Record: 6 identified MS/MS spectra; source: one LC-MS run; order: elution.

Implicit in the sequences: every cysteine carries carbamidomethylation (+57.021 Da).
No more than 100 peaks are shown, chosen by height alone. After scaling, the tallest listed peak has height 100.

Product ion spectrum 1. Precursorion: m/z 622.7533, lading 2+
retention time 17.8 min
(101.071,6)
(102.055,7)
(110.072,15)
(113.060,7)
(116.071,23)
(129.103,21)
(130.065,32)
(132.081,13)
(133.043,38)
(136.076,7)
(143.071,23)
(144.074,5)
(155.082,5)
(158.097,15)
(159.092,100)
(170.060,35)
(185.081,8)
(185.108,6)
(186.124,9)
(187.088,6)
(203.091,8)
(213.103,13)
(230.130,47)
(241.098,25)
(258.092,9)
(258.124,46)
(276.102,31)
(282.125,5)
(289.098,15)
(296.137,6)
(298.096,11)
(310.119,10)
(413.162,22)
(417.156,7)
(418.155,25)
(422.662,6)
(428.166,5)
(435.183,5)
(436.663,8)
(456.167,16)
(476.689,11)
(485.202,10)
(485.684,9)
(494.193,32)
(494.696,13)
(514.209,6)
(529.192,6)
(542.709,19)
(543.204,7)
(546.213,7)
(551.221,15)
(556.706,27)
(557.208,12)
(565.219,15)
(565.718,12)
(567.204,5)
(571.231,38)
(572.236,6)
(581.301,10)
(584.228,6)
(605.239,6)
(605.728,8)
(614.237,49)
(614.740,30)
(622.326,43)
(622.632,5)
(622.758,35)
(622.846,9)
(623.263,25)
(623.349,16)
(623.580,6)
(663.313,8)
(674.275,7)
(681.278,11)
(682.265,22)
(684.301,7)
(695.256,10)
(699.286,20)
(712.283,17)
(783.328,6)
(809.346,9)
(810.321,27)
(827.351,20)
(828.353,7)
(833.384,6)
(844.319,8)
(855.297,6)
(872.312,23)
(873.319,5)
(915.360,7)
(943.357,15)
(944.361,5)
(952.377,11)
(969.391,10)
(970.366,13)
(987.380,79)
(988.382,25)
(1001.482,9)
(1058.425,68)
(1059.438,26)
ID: WACQQGTHCP
Confidence in the match: firm, 99%
Taxon: Homo sapiens
Measured neutral mass: 1243.492 Da
Assigned peaks: 101.07 -> imm(Q); 110.07 -> imm(H); 116.07 -> y1; 133.04 -> imm(C(cam)); 159.09 -> imm(W); 230.13 -> a2; 258.09 -> y2-H2O; 258.12 -> b2; 276.10 -> y2; 289.10 -> int. CQ; 296.14 -> int. GTH; 298.10 -> int. HC; 413.16 -> y3; 417.16 -> int. CQQ; 418.16 -> b3; 456.17 -> int. GTHC; 476.69 -> b8-NH3 2+; 485.20 -> b8 2+; 485.68 -> y8-NH3 2+; 494.19 -> y8 2+; 494.70 -> y8 2+ 13C; 514.21 -> y4; 529.19 -> b4-NH3; 546.21 -> b4; 556.71 -> b9-NH3 2+; 557.21 -> b9-NH3 2+ 13C; 565.22 -> b9 2+; 565.72 -> b9 2+ 13C; 571.23 -> y5; 572.24 -> y5 13C; 614.24 -> precursor-NH3 2+; 614.74 -> precursor-NH3 2+ 13C; 674.28 -> b5; 681.28 -> y6-H2O; 682.27 -> y6-NH3; 699.29 -> y6; 809.35 -> y7-H2O; 810.32 -> y7-NH3; 827.35 -> y7; 828.35 -> y7 13C; 952.38 -> b8-NH3; 969.39 -> b8; 970.37 -> y8-NH3; 987.38 -> y8; 988.38 -> y8 13C; 1058.43 -> y9

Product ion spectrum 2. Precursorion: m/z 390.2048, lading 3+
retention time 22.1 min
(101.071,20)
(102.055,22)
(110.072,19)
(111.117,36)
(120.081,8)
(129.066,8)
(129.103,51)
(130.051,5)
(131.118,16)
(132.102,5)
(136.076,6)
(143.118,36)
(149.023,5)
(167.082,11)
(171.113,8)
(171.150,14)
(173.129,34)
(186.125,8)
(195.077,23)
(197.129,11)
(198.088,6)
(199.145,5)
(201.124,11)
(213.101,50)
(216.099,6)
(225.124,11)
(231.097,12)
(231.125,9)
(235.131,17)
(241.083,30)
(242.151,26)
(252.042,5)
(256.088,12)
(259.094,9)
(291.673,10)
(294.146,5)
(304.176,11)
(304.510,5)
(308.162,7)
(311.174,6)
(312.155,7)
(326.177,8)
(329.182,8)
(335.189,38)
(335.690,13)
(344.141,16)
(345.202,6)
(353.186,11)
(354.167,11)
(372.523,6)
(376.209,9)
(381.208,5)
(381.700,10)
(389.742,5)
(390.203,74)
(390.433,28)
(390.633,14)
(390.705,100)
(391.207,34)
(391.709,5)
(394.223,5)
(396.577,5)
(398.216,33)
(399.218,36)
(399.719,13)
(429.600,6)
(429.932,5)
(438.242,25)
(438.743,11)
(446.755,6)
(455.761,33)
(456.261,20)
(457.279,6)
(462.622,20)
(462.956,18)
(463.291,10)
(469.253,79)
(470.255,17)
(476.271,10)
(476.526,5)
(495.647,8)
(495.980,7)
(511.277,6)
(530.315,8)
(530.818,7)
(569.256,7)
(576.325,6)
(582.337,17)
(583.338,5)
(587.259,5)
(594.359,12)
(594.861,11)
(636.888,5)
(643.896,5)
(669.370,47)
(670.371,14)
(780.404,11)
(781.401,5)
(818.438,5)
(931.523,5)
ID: EELQSLAGKHG
Confidence in the match: firm, 99%
Taxon: Homo sapiens
Measured neutral mass: 1167.593 Da
Assigned peaks: 101.07 -> imm(Q); 102.06 -> a1; 110.07 -> imm(H); 129.07 -> int. AG; 173.13 -> int. SL-CO; 186.13 -> int. GK; 198.09 -> int. QS-H2O; 201.12 -> int. SL; 213.10 -> y2; 216.10 -> int. QS; 231.10 -> a2; 235.13 -> y5 2+; 241.08 -> b2-H2O; 242.15 -> int. LQ; 259.09 -> b2; 291.67 -> y6 2+; 304.18 -> y9 3+; 304.51 -> y9 3+ 13C; 311.17 -> int. LQS-H2O; 329.18 -> int. LQS; 335.19 -> y7 2+; 335.69 -> y7 2+ 13C; 354.17 -> b3-H2O; 390.20 -> precursor 3+; 394.22 -> int. AGKH; 398.22 -> y4; 399.22 -> y8 2+; 399.72 -> y8 2+ 13C; 446.76 -> y9-H2O 2+; 455.76 -> y9 2+; 456.26 -> y9 2+ 13C; 469.25 -> y5; 470.26 -> y5 13C; 511.28 -> y10-H2O 2+; 569.26 -> b5-H2O; 582.34 -> y6; 583.34 -> y6 13C; 669.37 -> y7; 670.37 -> y7 13C; 780.40 -> y8-NH3; 781.40 -> y8-NH3 13C

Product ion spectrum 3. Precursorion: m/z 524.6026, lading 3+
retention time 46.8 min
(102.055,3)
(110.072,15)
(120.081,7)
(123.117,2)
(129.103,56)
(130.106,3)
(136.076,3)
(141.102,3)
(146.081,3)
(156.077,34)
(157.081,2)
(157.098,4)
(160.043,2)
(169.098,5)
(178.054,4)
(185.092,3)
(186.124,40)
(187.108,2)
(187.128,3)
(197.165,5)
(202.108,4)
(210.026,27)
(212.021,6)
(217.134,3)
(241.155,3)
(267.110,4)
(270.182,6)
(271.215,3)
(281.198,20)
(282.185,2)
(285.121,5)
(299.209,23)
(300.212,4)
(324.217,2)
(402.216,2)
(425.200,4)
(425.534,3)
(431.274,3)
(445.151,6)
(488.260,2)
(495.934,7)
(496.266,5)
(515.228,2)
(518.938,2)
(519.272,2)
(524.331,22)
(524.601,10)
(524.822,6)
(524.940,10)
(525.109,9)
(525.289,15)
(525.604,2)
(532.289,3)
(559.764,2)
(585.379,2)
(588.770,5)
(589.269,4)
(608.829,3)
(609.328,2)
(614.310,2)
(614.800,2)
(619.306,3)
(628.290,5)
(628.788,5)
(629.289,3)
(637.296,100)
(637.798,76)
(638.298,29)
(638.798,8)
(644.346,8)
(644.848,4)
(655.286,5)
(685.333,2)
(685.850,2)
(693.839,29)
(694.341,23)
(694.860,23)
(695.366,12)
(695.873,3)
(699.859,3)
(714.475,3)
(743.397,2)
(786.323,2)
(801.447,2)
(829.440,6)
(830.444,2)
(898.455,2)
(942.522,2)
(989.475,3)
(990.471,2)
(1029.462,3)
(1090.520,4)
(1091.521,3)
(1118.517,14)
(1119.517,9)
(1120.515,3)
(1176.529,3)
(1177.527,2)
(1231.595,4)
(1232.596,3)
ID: GKLPFSRMPICEH
Confidence in the match: firm, 99%
Taxon: Homo sapiens
Measured neutral mass: 1570.786 Da
Assigned peaks: 102.06 -> imm(E); 110.07 -> imm(H); 120.08 -> imm(F); 141.10 -> b3-H2O 2+; 156.08 -> y1; 157.08 -> y1 13C; 169.10 -> b2-NH3; 186.12 -> b2; 187.13 -> b2 13C; 267.11 -> y2-H2O; 271.22 -> a3; 281.20 -> b3-H2O; 282.19 -> b3-NH3; 285.12 -> y2; 299.21 -> b3; 300.21 -> b3 13C; 425.20 -> y10 3+; 425.53 -> y10 3+ 13C; 445.15 -> y3; 488.26 -> int. PFSR; 524.60 -> precursor 3+; 524.94 -> precursor 3+ 13C; 588.77 -> y9 2+; 589.27 -> y9 2+ 13C; 619.31 -> int. PFSRM; 628.29 -> y10-H2O 2+; 628.79 -> y10-H2O 2+ 13C; 629.29 -> y10-H2O 2+ 13C2; 637.30 -> y10 2+; 637.80 -> y10 2+ 13C; 638.30 -> y10 2+ 13C2; 638.80 -> y10 2+ 13C3; 644.35 -> b11 2+; 644.85 -> b11 2+ 13C; 655.29 -> y5; 693.84 -> y11 2+; 694.34 -> y11 2+ 13C; 699.86 -> b12-H2O 2+; 786.32 -> y6; 1029.46 -> y8; 1176.53 -> y9; 1177.53 -> y9 13C

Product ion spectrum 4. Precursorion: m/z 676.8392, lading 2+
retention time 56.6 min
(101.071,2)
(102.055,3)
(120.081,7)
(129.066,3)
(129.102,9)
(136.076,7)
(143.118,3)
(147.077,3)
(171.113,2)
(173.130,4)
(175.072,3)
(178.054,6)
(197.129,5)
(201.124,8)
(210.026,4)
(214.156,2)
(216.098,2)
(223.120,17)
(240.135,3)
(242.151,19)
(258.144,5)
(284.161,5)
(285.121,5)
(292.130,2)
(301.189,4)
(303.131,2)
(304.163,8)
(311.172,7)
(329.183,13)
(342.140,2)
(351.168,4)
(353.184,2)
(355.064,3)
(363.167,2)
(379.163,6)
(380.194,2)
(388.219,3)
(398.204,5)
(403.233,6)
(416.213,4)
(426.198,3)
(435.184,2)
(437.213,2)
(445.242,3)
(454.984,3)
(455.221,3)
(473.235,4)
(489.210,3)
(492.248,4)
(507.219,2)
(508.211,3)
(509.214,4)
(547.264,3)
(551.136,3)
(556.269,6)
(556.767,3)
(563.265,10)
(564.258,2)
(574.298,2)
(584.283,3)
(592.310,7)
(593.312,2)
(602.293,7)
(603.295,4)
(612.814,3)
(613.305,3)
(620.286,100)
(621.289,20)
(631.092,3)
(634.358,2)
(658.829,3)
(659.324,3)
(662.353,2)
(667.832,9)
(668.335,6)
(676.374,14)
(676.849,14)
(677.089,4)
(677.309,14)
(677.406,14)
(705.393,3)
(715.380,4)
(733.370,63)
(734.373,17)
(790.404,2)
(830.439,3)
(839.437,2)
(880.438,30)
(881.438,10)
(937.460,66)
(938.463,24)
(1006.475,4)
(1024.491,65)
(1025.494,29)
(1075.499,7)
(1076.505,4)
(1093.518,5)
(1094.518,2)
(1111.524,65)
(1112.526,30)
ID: AGLSSGFIGCVRE
Confidence in the match: firm, 99%
Taxon: Homo sapiens
Measured neutral mass: 1351.664 Da
Assigned peaks: 101.07 -> a2; 102.06 -> imm(E); 120.08 -> imm(F); 129.07 -> b2; 143.12 -> int. GL-CO; 147.08 -> int. SS-CO; 171.11 -> int. GL; 173.13 -> int. LS-CO; 175.07 -> int. SS; 201.12 -> int. LS; 214.16 -> a3; 240.14 -> int. GLS-H2O; 242.15 -> b3; 258.14 -> int. GLS; 292.13 -> int. SGF; 301.19 -> a4; 304.16 -> y2; 311.17 -> b4-H2O; 329.18 -> b4; 379.16 -> int. SSGF; 388.22 -> a5; 398.20 -> b5-H2O; 403.23 -> y3; 416.21 -> b5; 445.24 -> a6; 455.22 -> b6-H2O; 473.24 -> b6; 547.26 -> y10-H2O 2+; 556.27 -> y10 2+; 556.77 -> y10 2+ 13C; 563.27 -> y4; 602.29 -> b7-H2O; 603.30 -> b7-H2O 13C; 612.81 -> y11 2+; 620.29 -> y5; 621.29 -> y5 13C; 667.83 -> precursor-H2O 2+; 668.34 -> precursor-H2O 2+ 13C; 715.38 -> b8-H2O; 733.37 -> y6; 734.37 -> y6 13C; 790.40 -> b9; 880.44 -> y7; 881.44 -> y7 13C; 937.46 -> y8; 938.46 -> y8 13C; 1006.48 -> y9-H2O; 1024.49 -> y9; 1025.49 -> y9 13C; 1093.52 -> y10-H2O; 1094.52 -> y10-H2O 13C; 1111.52 -> y10; 1112.53 -> y10 13C

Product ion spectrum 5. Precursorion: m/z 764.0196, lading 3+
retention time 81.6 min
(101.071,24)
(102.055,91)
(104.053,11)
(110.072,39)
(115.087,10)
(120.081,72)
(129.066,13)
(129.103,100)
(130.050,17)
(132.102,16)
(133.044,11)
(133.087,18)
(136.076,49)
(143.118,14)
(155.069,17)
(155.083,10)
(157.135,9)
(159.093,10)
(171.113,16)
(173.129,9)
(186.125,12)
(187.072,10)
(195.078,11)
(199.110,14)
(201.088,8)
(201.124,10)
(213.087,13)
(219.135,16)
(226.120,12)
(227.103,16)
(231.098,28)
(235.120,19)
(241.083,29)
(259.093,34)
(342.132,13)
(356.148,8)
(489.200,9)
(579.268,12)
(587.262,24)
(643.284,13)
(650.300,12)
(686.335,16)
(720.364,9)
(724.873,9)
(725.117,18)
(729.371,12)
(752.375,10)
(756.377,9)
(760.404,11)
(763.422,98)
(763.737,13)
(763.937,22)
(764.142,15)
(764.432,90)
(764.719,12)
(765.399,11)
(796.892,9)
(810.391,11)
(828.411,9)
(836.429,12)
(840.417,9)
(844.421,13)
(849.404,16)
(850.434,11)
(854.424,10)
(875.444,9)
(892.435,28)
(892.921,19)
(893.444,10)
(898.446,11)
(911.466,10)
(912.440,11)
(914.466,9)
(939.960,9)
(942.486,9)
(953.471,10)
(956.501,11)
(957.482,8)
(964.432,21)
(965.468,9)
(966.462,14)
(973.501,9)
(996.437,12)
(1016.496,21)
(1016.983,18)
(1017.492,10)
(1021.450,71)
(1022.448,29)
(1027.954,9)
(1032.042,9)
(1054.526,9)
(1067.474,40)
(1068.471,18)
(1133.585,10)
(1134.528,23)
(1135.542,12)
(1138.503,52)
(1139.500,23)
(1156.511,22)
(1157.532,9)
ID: EETFPHICAALGDYVHACSL
Confidence in the match: firm, 99%
Taxon: Homo sapiens
Measured neutral mass: 2289.037 Da
Assigned peaks: 102.06 -> a1; 110.07 -> imm(H); 120.08 -> imm(F); 132.10 -> y1; 133.04 -> imm(C(cam)); 136.08 -> imm(Y); 143.12 -> int. LG-CO; 171.11 -> int. LG; 201.12 -> y2-H2O; 219.14 -> y2; 231.10 -> a2; 235.12 -> int. PH; 241.08 -> b2-H2O; 259.09 -> b2; 342.13 -> b3-H2O; 489.20 -> b4-H2O; 587.26 -> y5; 686.34 -> y6; 849.40 -> y7; 854.42 -> b7; 892.44 -> y16 2+; 964.43 -> y8; 996.44 -> b8-H2O; 1016.50 -> y18 2+; 1021.45 -> y9; 1022.45 -> y9 13C; 1067.47 -> b9-H2O; 1068.47 -> b9-H2O 13C; 1134.53 -> y10; 1138.50 -> b10-H2O; 1139.50 -> b10-H2O 13C; 1156.51 -> b10

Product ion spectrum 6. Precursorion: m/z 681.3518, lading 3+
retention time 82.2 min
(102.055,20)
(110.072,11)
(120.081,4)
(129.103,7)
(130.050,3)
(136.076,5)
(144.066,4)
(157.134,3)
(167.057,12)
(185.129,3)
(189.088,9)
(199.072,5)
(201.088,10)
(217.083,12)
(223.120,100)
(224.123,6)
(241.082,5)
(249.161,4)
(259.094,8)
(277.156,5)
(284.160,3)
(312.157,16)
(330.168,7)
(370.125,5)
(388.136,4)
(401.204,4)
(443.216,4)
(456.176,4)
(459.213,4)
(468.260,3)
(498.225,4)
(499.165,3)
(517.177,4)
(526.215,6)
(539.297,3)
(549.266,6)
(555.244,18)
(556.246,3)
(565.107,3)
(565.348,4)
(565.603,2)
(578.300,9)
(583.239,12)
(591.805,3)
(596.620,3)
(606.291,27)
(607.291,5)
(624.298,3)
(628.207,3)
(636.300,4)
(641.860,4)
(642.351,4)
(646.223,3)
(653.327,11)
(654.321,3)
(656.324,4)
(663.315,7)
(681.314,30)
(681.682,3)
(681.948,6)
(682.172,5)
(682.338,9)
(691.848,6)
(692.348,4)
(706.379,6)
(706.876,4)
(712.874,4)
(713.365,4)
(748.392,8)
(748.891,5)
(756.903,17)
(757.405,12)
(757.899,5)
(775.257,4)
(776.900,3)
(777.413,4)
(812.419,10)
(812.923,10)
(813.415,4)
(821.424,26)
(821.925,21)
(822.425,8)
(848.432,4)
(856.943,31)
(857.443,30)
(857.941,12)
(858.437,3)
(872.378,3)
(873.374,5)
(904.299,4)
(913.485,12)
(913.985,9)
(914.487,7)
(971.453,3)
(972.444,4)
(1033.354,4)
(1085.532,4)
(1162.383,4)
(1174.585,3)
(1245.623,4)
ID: DTLAETEARFGAQLAHIQA
Confidence in the match: good, 90%
Taxon: Homo sapiens
Measured neutral mass: 2041.034 Da
Assigned peaks: 102.06 -> imm(E); 110.07 -> imm(H); 120.08 -> imm(F); 189.09 -> a2; 199.07 -> b2-H2O; 201.09 -> y2-NH3; 217.08 -> b2; 312.16 -> b3-H2O; 330.17 -> b3; 401.20 -> b4; 468.26 -> y4; 539.30 -> y5; 641.86 -> y12 2+; 706.38 -> y13 2+; 706.88 -> y13 2+ 13C; 748.39 -> y14-NH3 2+; 748.89 -> y14-NH3 2+ 13C; 756.90 -> y14 2+; 757.41 -> y14 2+ 13C; 812.42 -> y15-H2O 2+; 812.92 -> y15-H2O 2+ 13C; 821.42 -> y15 2+; 821.93 -> y15 2+ 13C; 822.43 -> y15 2+ 13C2; 848.43 -> y16-NH3 2+; 856.94 -> y16 2+; 857.44 -> y16 2+ 13C; 857.94 -> y16 2+ 13C2; 858.44 -> y16 2+ 13C3; 913.49 -> y17 2+; 913.99 -> y17 2+ 13C; 914.49 -> y17 2+ 13C2

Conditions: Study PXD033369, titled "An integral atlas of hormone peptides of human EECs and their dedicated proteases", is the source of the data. This sample is of Homo sapiens origin. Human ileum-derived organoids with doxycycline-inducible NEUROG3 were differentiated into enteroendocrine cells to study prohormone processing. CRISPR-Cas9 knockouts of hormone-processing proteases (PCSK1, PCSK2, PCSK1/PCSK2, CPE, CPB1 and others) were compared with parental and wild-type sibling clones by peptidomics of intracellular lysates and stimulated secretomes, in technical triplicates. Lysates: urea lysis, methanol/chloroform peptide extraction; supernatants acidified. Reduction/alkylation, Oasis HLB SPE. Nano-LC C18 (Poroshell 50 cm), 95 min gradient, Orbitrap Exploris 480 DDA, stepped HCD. Sample details: genotype: wild type. Data were acquired on peptides that had not been treated with a protease. Source instrument: Orbitrap Exploris 480.